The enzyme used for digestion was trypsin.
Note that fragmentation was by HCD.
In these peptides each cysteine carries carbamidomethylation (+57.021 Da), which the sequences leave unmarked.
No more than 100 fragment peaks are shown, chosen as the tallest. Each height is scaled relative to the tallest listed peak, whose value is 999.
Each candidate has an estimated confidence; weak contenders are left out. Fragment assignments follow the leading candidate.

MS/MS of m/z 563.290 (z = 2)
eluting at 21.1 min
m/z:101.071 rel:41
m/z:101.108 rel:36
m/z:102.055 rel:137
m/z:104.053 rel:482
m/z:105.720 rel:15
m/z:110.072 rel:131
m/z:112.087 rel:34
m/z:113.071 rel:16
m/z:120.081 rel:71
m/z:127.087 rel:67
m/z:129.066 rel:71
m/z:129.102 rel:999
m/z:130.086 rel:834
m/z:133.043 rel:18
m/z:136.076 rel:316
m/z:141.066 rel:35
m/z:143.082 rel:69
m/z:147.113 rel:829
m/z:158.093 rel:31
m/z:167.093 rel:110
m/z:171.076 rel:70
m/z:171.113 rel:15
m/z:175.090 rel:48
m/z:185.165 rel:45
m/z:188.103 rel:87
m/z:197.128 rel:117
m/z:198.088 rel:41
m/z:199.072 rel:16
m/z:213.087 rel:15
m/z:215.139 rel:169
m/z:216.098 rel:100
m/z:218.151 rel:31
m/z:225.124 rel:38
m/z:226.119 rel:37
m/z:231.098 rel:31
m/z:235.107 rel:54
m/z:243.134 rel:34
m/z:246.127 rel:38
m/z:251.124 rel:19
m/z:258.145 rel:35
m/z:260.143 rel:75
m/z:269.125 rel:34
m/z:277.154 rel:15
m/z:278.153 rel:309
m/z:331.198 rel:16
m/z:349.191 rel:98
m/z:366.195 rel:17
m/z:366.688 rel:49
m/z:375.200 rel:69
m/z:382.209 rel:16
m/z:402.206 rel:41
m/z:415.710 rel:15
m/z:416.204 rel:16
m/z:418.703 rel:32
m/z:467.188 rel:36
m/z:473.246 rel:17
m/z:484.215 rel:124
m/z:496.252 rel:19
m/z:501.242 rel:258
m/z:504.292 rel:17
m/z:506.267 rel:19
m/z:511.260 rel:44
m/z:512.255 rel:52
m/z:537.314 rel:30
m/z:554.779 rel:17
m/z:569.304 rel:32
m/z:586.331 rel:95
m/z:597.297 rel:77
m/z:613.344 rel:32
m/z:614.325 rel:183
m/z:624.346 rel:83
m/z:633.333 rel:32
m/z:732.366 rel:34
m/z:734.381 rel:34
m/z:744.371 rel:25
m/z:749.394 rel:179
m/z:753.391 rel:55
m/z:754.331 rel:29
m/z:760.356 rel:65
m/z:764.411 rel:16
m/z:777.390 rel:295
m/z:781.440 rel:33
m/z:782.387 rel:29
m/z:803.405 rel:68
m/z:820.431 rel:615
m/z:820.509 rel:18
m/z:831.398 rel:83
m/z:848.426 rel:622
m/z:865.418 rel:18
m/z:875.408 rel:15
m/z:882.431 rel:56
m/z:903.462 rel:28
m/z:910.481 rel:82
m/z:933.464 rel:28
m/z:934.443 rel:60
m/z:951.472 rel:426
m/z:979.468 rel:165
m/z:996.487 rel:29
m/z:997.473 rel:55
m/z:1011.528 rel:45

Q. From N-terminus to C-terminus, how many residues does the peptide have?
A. Peptide length = 9 residues.

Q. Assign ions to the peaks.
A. {"129.10": "y1-H2O", "130.09": "y1-NH3", "147.11": "y1", "848.43": "b7", "820.43": "a7", "104.05": "imm M", "951.47": "a8", "136.08": "imm Y", "278.15": "y2", "777.39": "b6", "501.24": "b4", "614.33": "b5", "749.39": "a6", "979.47": "b8", "102.06": "imm E", "484.22": "b4-NH3", "216.10": "b2", "349.19": "y3", "586.33": "a5", "188.10": "a2", "831.40": "b7-NH3", "910.48": "y7", "597.30": "b5-NH3", "260.14": "y2-H2O", "760.36": "b6-NH3", "235.11": "int. YA", "512.26": "y4", "1011.53": "y8", "198.09": "b2-H2O", "101.11": "imm K", "112.09": "imm R-NH3", "781.44": "y6", "231.10": "int. TE", "251.12": "b4++", "506.27": "y8++", "473.25": "a4", "554.78": "precursor-NH3++", "504.29": "int. RIYA", "199.07": "b2-NH3", "416.20": "b7-NH3++", "764.41": "y6-NH3", "277.15": "int. IY", "415.71": "b7-H2O++", "213.09": "int. TE-H2O"}

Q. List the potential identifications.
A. NTERIYAMK
P(correct): 99%

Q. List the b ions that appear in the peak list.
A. b2, b4, b5, b6, b7 and b8.

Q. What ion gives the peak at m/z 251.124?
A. The peak at m/z 251.124 comes from b4++, that is, the first 4 residues (NTER), charge 2+.

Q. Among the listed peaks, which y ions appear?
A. y1, y2, y3, y4, y6, y7 and y8.

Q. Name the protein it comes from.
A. Serine/threonine-protein kinase MRCK beta (Cdc42bpb, Q7TT50), residues 97 to 105.